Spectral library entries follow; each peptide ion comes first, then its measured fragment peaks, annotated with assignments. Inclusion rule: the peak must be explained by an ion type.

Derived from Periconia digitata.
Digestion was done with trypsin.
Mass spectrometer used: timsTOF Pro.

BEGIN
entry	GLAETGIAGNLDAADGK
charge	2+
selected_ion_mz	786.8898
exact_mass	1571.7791
|#|peak_mz|Abundance|label|
|---:|---:|---:|---:|
|1|371.188|54|b4|
|2|390.194|36|y4|
|3|444.239|20|a5|
|4|454.228|24|b5-H2O|
|5|461.227|51|y5|
|6|472.234|65|b5|
|7|511.245|49|b6-H2O|
|8|529.257|43|b6|
|9|576.253|63|y6|
|10|614.346|87|a7|
|11|624.331|99|b7-H2O|
|12|642.340|163|b7|
|13|666.323|35|y14++|
|14|689.340|61|y7|
|15|692.837|22|y15-H2O++|
|16|695.368|33|b8-H2O|
|17|701.840|22|y15++|
|18|713.378|145|b8|
|19|770.397|24|b9|
|20|803.381|101|y8|
|21|860.404|555|y9|
|22|884.435|21|b10|
|23|931.443|728|y10|
|24|1044.525|183|y11|
|25|1101.544|281|y12|
|26|1112.564|31|b12|
|27|1184.600|29|y13-H2O|
|28|1202.593|229|y13|
|29|1313.617|60|y14-H2O|
|30|1331.643|56|y14|
|31|1369.655|20|b15|
|32|1572.772|999|p|
END
Certainty: 99%

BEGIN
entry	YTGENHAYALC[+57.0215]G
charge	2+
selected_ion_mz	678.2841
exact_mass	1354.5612
|#|peak_mz|Abundance|label|
|---:|---:|---:|---:|
|1|236.067|43|y2|
|2|265.112|28|b2|
|3|274.118|55|int. LC[+57.0215]|
|4|349.149|44|y3|
|5|378.153|37|b7-H2O++|
|6|420.186|41|y4|
|7|548.206|69|b5-NH3|
|8|551.746|43|b10-H2O++|
|9|560.750|80|b10++|
|10|631.758|60|b11-H2O++|
|11|684.264|35|b6-H2O|
|12|702.280|88|b6|
|13|745.317|78|a7|
|14|773.320|237|b7|
|15|905.382|74|y8|
|16|908.381|40|a8|
|17|936.379|343|b8|
|18|990.391|76|b9-NH3|
|19|1007.417|577|b9|
|20|1016.433|29|y9-H2O|
|21|1091.457|390|y10|
|22|1102.507|58|b10-H2O|
|23|1120.498|999|b10|
|24|1280.531|94|b11|
END
Certainty: 99%

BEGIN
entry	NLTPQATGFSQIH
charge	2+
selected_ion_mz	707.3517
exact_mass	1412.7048
|#|peak_mz|Abundance|label|
|---:|---:|---:|---:|
|1|228.134|25|b2|
|2|312.153|31|b3-NH3|
|3|329.176|58|b3|
|4|484.250|21|y4|
|5|585.289|22|y11-NH3++|
|6|688.333|70|y6|
|7|698.846|243|p-NH3++|
|8|789.380|85|y7|
|9|860.420|237|y8|
|10|930.462|61|b9|
|11|971.449|73|y9-NH3|
|12|988.490|36|y9|
|13|999.478|23|b10-H2O|
|14|1068.505|28|y10-NH3|
|15|1085.531|999|y10|
|16|1168.567|82|y11-H2O|
|17|1186.580|165|y11|
END
Certainty: 99%